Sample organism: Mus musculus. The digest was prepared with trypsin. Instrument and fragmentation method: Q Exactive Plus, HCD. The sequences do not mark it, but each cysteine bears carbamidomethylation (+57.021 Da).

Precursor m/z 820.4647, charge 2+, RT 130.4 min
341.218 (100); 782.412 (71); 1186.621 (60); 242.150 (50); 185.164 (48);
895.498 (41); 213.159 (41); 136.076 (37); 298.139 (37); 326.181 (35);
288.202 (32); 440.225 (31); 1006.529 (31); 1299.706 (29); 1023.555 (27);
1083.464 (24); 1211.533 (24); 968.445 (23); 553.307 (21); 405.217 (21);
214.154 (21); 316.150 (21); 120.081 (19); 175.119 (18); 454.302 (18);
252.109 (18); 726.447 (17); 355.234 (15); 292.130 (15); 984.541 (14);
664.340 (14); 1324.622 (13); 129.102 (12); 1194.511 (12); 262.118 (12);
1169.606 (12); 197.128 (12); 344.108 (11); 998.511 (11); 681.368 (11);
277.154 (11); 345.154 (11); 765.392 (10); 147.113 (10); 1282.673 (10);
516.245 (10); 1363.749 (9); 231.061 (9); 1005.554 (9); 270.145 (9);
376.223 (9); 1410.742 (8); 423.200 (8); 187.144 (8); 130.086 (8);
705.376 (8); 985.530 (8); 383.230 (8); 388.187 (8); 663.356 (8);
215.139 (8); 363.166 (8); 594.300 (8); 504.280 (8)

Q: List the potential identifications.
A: VLQLYQITQINHGL (0.99)

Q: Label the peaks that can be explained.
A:
ion	m/z
immonium Y	136.076
a2	185.164
internal IT-CO	187.144
internal IT-H2O	197.128
b2	213.159
internal LQ-CO	214.154
internal IT	215.139
internal LQ	242.150
internal NH	252.109
internal LY	277.154
internal YQ	292.130
y3	326.181
b3	341.218
internal LQL	355.234
y4-NH3	423.200
y4	440.225
b4	454.302
y5	553.307
y6-NH3	664.340
y6	681.368
y12-H2O^2+	705.376
y7-NH3	765.392
y7	782.412
y8	895.498
y9-H2O	1005.554
y9-NH3	1006.529
y9	1023.555
y10	1186.621
y11-NH3	1282.673
y11	1299.706
y12-NH3	1410.742

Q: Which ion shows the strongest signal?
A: mz=341.218; ion=b3; description=the first 3 residues (VLQ), charge 1+

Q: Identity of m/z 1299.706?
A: The m/z 1299.706 peak is y11, meaning the last 11 residues (LYQITQINHGL), charge 1+.